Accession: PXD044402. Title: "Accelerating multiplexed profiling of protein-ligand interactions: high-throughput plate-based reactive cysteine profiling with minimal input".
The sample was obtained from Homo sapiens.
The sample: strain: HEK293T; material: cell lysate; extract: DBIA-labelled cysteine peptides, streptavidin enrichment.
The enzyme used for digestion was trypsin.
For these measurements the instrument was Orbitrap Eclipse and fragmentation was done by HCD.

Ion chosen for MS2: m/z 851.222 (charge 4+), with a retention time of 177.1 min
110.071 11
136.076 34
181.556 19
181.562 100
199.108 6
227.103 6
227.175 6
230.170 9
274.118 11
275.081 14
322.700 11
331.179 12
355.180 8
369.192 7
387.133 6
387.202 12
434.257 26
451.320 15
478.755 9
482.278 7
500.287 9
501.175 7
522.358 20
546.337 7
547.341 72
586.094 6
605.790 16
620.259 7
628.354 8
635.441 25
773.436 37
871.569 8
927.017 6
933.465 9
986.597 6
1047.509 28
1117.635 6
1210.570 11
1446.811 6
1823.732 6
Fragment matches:
110.071: Imm-H
136.076: Imm-Y
199.108: PE-CO internal
227.103: PE internal
227.175: LL internal
274.118: SW internal
275.081: C[Carbamidomethyl]N internal
369.192: ISW-H2O internal
387.133: PEC[Carbamidomethyl] internal
387.202: ISW internal
434.257: b1
451.320: y1
500.287: LISW internal
501.175: PEC[Carbamidomethyl]N internal
522.358: y2
547.341: b2
635.441: y3
773.436: b4
871.569: y5
927.017: y13^2
933.465: b5
986.597: y6
1047.509: b6
1117.635: y7
1210.570: b7
Peptide candidates:
1. [TMTpro]-ELPEC[Carbamidomethyl]NYLLISWLIVHMDHVIAK[TMTpro] - 99%
Chemical formula: C145[13C]14H251N33[15N]4O40S2
Monoisotopic mass: 3400.8537 Da
Intensity explained: 63%
Cleavages seen: 13 of 22
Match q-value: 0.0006
Observed mass: 3400.859 Da
Order not shown by the fragments: P3-E4, S11-H16, H19-V20